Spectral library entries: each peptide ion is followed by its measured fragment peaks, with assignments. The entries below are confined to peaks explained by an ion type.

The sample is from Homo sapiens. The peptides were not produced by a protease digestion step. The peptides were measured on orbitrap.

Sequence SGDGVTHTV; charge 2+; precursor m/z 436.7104
785.3760 = 0.08 = y8
767.3707 = 0.06 = y8-H2O
728.3563 = 0.14 = y7
710.3443 = 0.10 = y7-H2O
613.3339 = 0.24 = y6
595.3231 = 0.13 = y6-H2O
457.2430 = 0.32 = y4
439.2306 = 0.26 = y4-H2O
395.2032 = 0.07 = internal GVTH
356.1940 = 0.23 = y3
340.1622 = 0.10 = internal THT
338.1826 = 0.21 = y3-H2O
317.1098 = 0.07 = b4
260.0885 = 0.24 = b3
242.0779 = 0.05 = b3-H2O
239.1147 = 0.48 = internal TH
230.0774 = 0.05 = internal GDG
219.1345 = 0.07 = y2
173.0559 = 0.10 = internal GD
145.0610 = 1.00 = b2
117.0665 = 0.56 = a2
110.0717 = 0.38 = Imm-H
88.0399 = 0.08 = Imm-D
74.0608 = 0.18 = Imm-T
72.0815 = 0.43 = Imm-V
Conf.: 99%

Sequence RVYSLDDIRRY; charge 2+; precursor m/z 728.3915
1455.7751 = 1.00 = prec
1274.6980 = 0.48 = b10
1256.6864 = 0.18 = b10-H2O
1118.6001 = 0.02 = b9
849.4114 = 0.31 = b7
832.3875 = 0.03 = b7-NH3
831.4030 = 0.03 = b7-H2O
734.3837 = 0.35 = b6
722.3939 = 0.22 = y5
719.8812 = 0.15 = prec-NH3^2
717.3617 = 0.02 = b6-NH3
705.3657 = 0.08 = y5-NH3
704.3820 = 0.02 = y5-H2O
629.3446 = 0.01 = b10-NH3^2
619.3570 = 0.01 = b5
607.3682 = 0.12 = y4
590.3427 = 0.04 = y4-NH3
541.3217 = 0.05 = internal DIRR
426.2939 = 0.09 = internal IRR
338.1826 = 0.06 = y2
182.0821 = 0.02 = y1
136.0758 = 0.05 = Imm-Y
112.0876 = 0.02 = Imm-R-NH3
Conf.: 99%

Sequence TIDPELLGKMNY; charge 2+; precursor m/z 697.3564
1179.5515 = 0.04 = y10
1064.5393 = 0.43 = y9
967.4991 = 0.03 = y8
838.4433 = 0.10 = y7
725.3644 = 0.18 = y6
638.3853 = 0.03 = internal PELLGK
612.2818 = 0.25 = y5
595.2503 = 0.03 = y5-NH3
555.2576 = 0.04 = y4
538.2443 = 0.02 = b5-H2O
455.2121 = 0.10 = internal IDPE
453.2695 = 0.03 = internal PELL
430.2437 = 0.03 = internal LGKM
427.1658 = 0.02 = y3
342.1285 = 0.20 = internal DPE
340.1874 = 0.14 = internal PEL
330.1647 = 0.19 = b3
299.2073 = 0.02 = internal LGK
296.1235 = 0.03 = y2
279.0959 = 0.02 = y2-NH3
246.0898 = 0.03 = internal MN
229.1158 = 0.02 = internal ID
227.1026 = 0.16 = internal PE
215.1386 = 0.22 = b2
213.0860 = 0.06 = internal DP
199.1073 = 0.05 = internal PE-CO
197.1278 = 0.03 = b2-H2O
187.1438 = 1.00 = a2
186.1232 = 0.07 = internal GK
185.0916 = 0.06 = internal DP-CO
182.0801 = 0.11 = y1
136.0756 = 0.49 = Imm-Y
102.0552 = 0.06 = Imm-E
Conf.: 99%

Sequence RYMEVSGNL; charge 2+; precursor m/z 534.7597
937.4195 = 0.27 = b8
920.3842 = 0.10 = b8-NH3
823.3701 = 0.38 = b7
795.3812 = 0.09 = a7
766.3474 = 0.30 = b6
748.3378 = 0.05 = b6-H2O
679.3225 = 0.57 = b5
651.3258 = 0.16 = a5
580.2545 = 0.72 = b4
552.2582 = 0.05 = a4
451.2101 = 0.09 = b3
373.1729 = 0.04 = y4-NH3
286.1386 = 0.03 = y3-NH3
259.1033 = 0.05 = internal SGN
246.1445 = 0.05 = y2
229.1179 = 0.04 = y2-NH3
172.0714 = 0.10 = internal GN
145.0607 = 0.12 = internal SG
136.0755 = 0.73 = Imm-Y
132.1019 = 0.25 = y1
104.0531 = 0.04 = Imm-M
87.0559 = 0.21 = Imm-N
86.0970 = 1.00 = Imm-L/I
84.0452 = 0.04 = Imm-E-H2O
Conf.: 99%